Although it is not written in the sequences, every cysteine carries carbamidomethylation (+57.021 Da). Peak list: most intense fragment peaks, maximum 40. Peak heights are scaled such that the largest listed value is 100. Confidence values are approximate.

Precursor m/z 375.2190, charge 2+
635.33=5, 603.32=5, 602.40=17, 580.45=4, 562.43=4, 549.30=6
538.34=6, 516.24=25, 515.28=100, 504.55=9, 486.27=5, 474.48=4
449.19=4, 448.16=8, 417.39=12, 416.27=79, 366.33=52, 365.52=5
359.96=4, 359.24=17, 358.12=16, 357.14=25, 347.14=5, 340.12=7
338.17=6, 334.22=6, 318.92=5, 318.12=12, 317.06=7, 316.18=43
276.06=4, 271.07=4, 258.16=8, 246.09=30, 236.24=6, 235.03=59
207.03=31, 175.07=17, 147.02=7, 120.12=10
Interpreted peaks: {"y1 +R": 175.07, "y2 +A": 246.09, "y3 +I": 359.24, "y4 +G": 416.27, "y5 +V": 515.28, "y5++": 258.16, "y6 +S": 602.40, "b2 +FS": 235.03, "b3 +V": 334.22, "b3-H2O": 316.18, "b5-H2O": 486.27, "a2": 207.03, "p-H2O++": 366.33, "y4 13C": 417.39, "y5 13C": 516.24, "y6 13C": 603.32}
Sequence: FSVGIAR
How sure: 99%
Monoisotopic mass: 748.4232 Da; Error: +0.4 ppm; Bond coverage: 6 of 6; Protein match: Acyl-CoA dehydrogenase (MXAN_5921, Q1CZW5); Residues: 265-271; Measured neutral mass: 748.423 Da; Termini: one end was not made by the enzyme

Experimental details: Source species: Myxococcus xanthus DK 1622. The sample: strain: DK1622; material: colony cells from interaction zone; medium: CTT agar (1.5%); pairing: wild type with wild type (non-boundary); genotype: wild type. Digestion enzyme: trypsin. MS/MS on LTQ Orbitrap Velos, fragmentation by CID. MS2 resolution: low (0.5 m/z tolerance).